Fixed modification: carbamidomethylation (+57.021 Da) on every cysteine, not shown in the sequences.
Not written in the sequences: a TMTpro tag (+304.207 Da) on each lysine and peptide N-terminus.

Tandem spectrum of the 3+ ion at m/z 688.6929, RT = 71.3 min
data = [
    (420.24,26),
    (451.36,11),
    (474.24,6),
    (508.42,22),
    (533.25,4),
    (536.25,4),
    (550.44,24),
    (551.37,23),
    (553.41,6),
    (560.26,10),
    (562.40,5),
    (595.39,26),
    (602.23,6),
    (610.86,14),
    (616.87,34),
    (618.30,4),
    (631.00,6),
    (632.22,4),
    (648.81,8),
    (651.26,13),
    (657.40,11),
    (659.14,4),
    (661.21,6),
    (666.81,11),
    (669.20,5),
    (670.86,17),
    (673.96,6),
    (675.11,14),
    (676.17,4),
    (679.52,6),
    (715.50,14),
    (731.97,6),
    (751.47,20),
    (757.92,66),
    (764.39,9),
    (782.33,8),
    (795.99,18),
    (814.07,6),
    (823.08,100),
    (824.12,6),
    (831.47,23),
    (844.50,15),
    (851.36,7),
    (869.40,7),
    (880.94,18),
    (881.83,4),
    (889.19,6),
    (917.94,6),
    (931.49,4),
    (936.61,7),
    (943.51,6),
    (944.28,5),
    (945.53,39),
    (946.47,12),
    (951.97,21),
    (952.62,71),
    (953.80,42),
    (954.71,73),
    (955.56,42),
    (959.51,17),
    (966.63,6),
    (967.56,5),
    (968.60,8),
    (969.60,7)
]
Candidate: DIW(+31.99)PTRDEIQAVER
Posterior probability: 0.90
Elemental formula: C83[13C]7H143N23[15N]2O30 | Theoretical neutral mass: 2063.0608 Da | Error: -1.9 ppm | Share of listed intensity explained: 32% | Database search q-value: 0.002 | Neutral mass: 2063.057 Da | Residues whose order the peaks leave open: I2-W3, P4-R6
Matched peaks: {"823.08": "y13++", "945.53": "b13++", "420.24": "b1", "831.47": "b11++", "751.47": "b3", "880.94": "b12++", "795.99": "b10++", "959.51": "y8", "844.50": "y7", "610.86": "b7++", "715.50": "y6", "657.40": "y11++", "731.97": "b9++", "474.24": "y4", "931.49": "b5-H2O"}

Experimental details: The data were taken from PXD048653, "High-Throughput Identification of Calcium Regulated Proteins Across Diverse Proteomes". Sample: Homo sapiens. Conditions of this sample: strain: HEK293T; material: cell lysate, soluble fraction after heating; treatment: thermal gradient 42-62 °C (PISA); fraction: 2. Proteins were proteolysed with trypsin. Instrument and fragmentation method: Orbitrap Eclipse, CID. Fragments were measured at unit resolution, so match them within 0.5 m/z.